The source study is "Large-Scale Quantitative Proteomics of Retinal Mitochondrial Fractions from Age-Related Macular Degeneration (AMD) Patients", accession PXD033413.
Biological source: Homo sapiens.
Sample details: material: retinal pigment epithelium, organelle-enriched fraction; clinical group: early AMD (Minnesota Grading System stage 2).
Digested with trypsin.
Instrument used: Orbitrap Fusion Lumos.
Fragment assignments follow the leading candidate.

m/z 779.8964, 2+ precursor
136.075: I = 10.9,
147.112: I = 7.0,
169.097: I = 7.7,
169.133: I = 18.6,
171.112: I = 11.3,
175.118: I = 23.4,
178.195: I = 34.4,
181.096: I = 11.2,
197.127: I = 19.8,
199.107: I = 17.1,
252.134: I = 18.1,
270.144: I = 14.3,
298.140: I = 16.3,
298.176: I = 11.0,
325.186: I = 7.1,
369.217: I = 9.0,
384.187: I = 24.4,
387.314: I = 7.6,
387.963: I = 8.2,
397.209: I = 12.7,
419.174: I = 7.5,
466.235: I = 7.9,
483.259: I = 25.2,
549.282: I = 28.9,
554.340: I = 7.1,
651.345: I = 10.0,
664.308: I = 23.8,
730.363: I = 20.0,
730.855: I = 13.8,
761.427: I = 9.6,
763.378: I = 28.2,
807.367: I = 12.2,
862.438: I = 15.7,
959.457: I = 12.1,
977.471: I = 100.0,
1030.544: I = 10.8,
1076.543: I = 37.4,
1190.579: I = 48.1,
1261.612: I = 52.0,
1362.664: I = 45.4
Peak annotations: {"y1": 175.118, "y4": 549.282, "y5": 664.308, "y6": 763.378, "y7": 862.438, "y8": 977.471, "y9": 1076.543, "y10": 1190.579, "y11": 1261.612, "y12": 1362.664, "y13^2": 730.363, "b2": 197.127, "b3": 298.176, "b4": 369.217, "b5": 483.259, "y3-NH3": 419.174, "y8-H2O": 959.457, "b5-NH3": 466.235, "a2": 169.133, "internal-PT-CO": 171.112, "internal-PT-H2O": 181.096, "internal-PT": 199.107, "internal-PTA-H2O": 252.134, "internal-PTA": 270.144, "internal-PTAN": 384.187}
Likeliest peptide: VPTANVS[+27.9949]VVDLTC[+57.0215]R [90%]
PTMs: formylation on S7 and carbamidomethylation on C13; Calculated mass: 1557.7821 Da; Precursor error: -2.5 ppm; Explained intensity: 78%; Precursor neutral mass: 1557.778 Da; Residues the ladder does not order: L11-C13